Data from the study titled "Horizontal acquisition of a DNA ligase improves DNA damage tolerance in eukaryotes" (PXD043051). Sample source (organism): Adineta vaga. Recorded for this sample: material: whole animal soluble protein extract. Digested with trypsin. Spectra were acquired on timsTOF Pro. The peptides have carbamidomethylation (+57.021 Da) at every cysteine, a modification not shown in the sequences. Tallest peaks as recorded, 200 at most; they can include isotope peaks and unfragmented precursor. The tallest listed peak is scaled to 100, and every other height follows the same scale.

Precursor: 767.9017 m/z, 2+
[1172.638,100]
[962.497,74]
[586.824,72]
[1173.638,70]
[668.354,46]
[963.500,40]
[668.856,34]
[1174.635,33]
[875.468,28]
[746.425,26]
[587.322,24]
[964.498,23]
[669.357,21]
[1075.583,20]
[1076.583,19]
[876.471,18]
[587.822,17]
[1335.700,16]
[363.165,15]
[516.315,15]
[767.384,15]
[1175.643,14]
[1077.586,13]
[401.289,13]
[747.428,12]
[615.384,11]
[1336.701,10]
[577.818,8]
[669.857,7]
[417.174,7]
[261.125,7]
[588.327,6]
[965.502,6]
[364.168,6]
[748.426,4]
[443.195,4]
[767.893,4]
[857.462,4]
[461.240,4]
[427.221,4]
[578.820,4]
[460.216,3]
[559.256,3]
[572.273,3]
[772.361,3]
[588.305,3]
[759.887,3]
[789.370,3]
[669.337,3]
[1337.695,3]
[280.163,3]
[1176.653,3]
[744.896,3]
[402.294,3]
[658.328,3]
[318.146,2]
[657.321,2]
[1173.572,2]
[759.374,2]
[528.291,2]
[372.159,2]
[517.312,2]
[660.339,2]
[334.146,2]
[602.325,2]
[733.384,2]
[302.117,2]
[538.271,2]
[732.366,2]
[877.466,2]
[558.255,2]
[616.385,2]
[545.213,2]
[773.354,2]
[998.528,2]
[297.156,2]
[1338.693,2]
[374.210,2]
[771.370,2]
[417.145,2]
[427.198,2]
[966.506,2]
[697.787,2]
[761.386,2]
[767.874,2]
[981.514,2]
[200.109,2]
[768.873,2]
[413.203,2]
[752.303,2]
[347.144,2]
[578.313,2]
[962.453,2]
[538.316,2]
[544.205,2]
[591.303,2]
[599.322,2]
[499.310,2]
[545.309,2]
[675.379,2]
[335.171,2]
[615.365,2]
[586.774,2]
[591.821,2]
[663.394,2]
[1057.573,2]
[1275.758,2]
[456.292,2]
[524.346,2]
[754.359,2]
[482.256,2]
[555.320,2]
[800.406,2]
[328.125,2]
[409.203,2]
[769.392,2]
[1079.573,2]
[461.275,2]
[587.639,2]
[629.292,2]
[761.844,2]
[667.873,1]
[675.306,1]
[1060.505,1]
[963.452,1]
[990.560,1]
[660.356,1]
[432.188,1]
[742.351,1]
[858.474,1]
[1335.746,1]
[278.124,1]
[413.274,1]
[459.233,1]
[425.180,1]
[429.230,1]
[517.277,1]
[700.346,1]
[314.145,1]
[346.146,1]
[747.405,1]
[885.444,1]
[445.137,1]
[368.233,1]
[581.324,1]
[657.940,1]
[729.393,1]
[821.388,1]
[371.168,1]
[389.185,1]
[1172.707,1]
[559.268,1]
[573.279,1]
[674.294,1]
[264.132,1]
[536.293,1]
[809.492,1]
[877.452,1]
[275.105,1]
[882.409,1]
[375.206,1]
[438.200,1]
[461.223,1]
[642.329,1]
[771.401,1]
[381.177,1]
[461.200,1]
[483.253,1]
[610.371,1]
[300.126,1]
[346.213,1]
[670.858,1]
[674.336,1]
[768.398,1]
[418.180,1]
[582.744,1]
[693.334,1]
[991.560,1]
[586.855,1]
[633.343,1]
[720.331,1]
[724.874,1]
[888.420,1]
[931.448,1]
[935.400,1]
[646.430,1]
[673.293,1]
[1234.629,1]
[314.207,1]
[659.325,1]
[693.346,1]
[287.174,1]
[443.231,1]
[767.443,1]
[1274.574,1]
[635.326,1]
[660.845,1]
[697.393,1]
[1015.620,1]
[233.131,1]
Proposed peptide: AQYPIAEM[+15.9949]VDILR
Chance of being right: 95%
Molecular formula: C68H111N17O21S
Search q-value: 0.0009
Observed mass: 1533.789 Da
Order not shown by the fragments: A1-Q2, A6-M8, I11-R13
Peak assignments: 233.131 int YP-CO; 261.125 int YP; 335.171 a3; 363.165 b3; 364.168 b3 13C; 374.210 int YPI; 389.185 int QYP; 401.289 y3; 402.294 y3 13C; 443.195 b4-NH3; 460.216 b4; 461.223 b4 13C; 516.315 y4; 577.818 y10-H2O(2+); 586.824 y10(2+); 587.322 y10(2+) 13C; 587.822 y10(2+) 13C2; 588.327 y10(2+) 13C3; 615.384 y5; 616.385 y5 13C; 668.354 y11(2+); 668.856 y11(2+) 13C; 669.357 y11(2+) 13C2; 669.857 y11(2+) 13C3; 962.497 y8; 963.500 y8 13C; 964.498 y8 13C2; 965.502 y8 13C3; 1057.573 y9-H2O; 1075.583 y9; 1076.583 y9 13C; 1077.586 y9 13C2; 1172.638 y10; 1173.638 y10 13C; 1174.635 y10 13C2; 1175.643 y10 13C3; 1335.700 y11; 1336.701 y11 13C; 1337.695 y11 13C2; 1338.693 y11 13C3